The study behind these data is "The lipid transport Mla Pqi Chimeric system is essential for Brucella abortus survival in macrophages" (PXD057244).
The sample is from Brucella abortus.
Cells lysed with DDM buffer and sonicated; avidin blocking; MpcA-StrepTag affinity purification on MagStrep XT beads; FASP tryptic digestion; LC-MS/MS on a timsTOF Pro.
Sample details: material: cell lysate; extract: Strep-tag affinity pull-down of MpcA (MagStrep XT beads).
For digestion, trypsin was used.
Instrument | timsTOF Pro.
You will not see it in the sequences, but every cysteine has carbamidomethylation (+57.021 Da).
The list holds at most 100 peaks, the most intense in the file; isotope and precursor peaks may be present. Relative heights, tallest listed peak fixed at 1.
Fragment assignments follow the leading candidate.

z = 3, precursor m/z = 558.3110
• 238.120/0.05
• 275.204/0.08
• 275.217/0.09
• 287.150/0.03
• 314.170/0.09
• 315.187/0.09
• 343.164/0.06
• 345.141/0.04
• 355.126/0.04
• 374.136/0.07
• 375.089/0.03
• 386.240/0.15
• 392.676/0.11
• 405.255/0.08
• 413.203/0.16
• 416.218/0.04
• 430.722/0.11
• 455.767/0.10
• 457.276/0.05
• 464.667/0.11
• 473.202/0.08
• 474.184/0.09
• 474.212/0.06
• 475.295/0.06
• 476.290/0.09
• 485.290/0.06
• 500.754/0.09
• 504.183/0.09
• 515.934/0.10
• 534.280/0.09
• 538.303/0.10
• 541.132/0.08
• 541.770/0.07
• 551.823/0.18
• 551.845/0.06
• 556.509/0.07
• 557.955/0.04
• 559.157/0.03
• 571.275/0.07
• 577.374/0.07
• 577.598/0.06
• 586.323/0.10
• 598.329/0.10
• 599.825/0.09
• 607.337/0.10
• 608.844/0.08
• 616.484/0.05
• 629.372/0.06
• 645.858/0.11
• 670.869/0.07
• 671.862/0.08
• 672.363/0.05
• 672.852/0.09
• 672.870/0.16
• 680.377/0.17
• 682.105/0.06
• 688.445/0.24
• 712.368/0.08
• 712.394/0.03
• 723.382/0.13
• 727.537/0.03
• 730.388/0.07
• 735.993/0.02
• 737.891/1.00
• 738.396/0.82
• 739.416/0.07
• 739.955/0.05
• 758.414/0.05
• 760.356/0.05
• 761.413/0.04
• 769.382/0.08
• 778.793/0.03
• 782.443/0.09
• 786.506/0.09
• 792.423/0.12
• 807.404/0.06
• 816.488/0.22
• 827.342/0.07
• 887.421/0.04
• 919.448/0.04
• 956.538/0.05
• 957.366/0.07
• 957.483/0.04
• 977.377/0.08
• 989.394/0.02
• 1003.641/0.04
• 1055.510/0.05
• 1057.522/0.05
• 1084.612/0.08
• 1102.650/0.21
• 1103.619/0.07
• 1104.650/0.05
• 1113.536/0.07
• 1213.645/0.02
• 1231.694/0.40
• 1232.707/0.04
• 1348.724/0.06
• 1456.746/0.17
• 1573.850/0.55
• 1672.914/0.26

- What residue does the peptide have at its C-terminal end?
  K, lysine.

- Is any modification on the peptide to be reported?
  None.

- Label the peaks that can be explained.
  y2 at 275.204, y4 at 475.295, y7 at 816.488, y10 at 1102.650, y10^2 at 551.823, y11 at 1231.694, y12^2 at 680.377, y13^2 at 737.891, y14 at 1573.850, b3 at 314.170, b5 at 571.275, b11^2 at 599.825, y3-H2O at 386.240, y4-H2O at 457.276, y11-H2O^2 at 607.337, y12-NH3^2 at 671.862, y13-H2O at 1456.746, b10-NH3^2 at 541.770, prec at 1672.914, internal VDQ at 343.164, internal ETGK at 416.218, internal DQET at 474.184, y12-NH3^2 iso1 at 672.363, y13^2 iso1 at 738.396, y11 iso1 at 1232.707

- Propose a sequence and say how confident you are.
  VVDQETGKEIVAEKK - secure

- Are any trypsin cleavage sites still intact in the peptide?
  missed=2; after K8 and K14.

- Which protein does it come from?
  Polyribonucleotide nucleotidyltransferase (pnp, Q57A96), residues 693 to 707.

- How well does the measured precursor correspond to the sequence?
  theoretical_mz=558.3087; error=+4.1 ppm.

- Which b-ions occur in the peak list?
  b3, b5 and b11.